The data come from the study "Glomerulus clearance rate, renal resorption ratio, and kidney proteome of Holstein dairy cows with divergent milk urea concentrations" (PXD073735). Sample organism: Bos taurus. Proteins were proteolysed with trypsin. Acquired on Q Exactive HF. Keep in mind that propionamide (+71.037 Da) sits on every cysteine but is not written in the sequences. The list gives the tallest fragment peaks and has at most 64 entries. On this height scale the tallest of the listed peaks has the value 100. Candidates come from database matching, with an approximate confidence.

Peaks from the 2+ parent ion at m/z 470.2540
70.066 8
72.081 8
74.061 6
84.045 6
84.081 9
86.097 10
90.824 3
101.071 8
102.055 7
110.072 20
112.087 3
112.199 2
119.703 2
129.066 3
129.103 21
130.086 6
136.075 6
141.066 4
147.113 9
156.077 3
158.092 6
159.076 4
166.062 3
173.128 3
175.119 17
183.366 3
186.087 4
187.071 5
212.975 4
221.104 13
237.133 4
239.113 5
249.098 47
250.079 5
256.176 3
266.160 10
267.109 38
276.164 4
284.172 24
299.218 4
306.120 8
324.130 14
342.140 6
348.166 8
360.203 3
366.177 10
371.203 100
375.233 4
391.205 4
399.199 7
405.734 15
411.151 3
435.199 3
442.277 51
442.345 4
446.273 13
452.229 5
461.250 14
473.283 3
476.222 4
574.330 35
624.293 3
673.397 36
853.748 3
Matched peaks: y1 +R = 175.119, y2 +T = 276.164, y3 +V = 375.233, y4 +A = 446.273, y5 +Q = 574.330, y6 +V = 673.397, y7++ +H = 405.734, b2 +EH = 267.109, b3 +V = 366.177, y1-NH3 = 158.092, b2-H2O = 249.098, b3-H2O = 348.166, b4-H2O = 476.222, a1 = 102.055, a2 = 239.113, parent-H2O++ = 461.250, int. HV = 237.133, imm(V) = 72.081, imm(T) = 74.061, imm(E-H2O) = 84.045, imm(Q) = 101.071, imm(H) = 110.072, imm(R-NH3) = 112.087
What it could be:
1. EHVQAVTR | 0.99
Formula: C39H66N14O13
Matched intensity: 45%
Cleavages seen: 7 of 7
Observed mass: 938.493 Da